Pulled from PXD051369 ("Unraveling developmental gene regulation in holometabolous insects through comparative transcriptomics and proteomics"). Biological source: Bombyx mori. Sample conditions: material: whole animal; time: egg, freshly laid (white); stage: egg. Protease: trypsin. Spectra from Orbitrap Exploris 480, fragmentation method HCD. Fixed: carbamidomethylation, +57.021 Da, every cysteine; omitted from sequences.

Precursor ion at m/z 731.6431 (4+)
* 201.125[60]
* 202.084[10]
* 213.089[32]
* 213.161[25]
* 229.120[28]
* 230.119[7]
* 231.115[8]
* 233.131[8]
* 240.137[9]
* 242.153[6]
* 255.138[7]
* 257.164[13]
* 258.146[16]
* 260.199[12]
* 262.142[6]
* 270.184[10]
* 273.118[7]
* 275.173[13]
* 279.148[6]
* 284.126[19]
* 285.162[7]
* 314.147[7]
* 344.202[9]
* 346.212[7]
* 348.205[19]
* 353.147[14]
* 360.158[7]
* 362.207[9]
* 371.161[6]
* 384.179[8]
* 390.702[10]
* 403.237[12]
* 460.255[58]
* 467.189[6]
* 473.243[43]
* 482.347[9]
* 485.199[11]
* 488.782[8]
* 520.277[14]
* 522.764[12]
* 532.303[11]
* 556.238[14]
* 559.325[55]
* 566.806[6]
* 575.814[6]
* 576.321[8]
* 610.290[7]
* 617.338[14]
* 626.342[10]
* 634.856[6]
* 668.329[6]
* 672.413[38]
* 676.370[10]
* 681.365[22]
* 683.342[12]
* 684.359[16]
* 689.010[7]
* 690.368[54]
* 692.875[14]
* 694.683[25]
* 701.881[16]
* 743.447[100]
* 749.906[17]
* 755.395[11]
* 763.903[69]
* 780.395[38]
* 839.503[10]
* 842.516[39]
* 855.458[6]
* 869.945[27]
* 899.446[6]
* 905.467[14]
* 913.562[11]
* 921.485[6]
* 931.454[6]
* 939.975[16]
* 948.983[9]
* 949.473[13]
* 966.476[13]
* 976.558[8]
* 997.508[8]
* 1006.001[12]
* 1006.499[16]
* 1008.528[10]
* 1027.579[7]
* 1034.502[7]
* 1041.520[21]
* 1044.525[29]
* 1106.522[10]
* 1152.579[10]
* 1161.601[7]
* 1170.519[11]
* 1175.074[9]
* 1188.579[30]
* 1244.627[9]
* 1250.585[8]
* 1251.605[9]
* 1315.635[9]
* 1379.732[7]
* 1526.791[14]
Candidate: RVIIWGNHSSTQFPDASNAVAIVGGAQK (highly likely, 90%)
Molecular formula: C129H203N39O39
Calculated monoisotopic mass: 2922.5100 Da
Matched intensity: 57%
Cleavages seen: 20 of 27
Labelled peaks: y8 (743.447); b13²⁺ (763.903); y5 (460.255); y6 (559.325); b12²⁺ (690.368); y9 (842.516); y7 (672.413); internal-PD (213.089); b15²⁺ (869.945); internal-VI (213.161); b19³⁺ (694.683); b12-H2O²⁺ (681.365); b19²⁺ (1041.520); internal-PDA (284.126); y2-NH3 (258.146); b18²⁺ iso1 (1006.499); b17-H2O²⁺ (939.975); b16²⁺ (905.467); b11-H2O²⁺ (617.338); internal-PDASNA (556.238); b13 (1526.791); y2-H2O (257.164); y2 (275.173); y4 (403.237); b18²⁺ (1006.001); b13-NH3²⁺ (755.395); b9²⁺ (532.303); y10 (913.562); b7 (839.503); internal-IVG (270.184); b11²⁺ (626.342); internal-SN (202.084); b4 (482.347); b17²⁺ (948.983); b8 (976.558); b10²⁺ iso1 (576.321); b8²⁺ (488.782); y3 (346.212); b12 (1379.732); internal-GGAQ (314.147); internal-FPD (360.158); b10²⁺ (575.814); internal-AVA (242.153); internal-PDAS (371.161); b10-H2O²⁺ (566.806)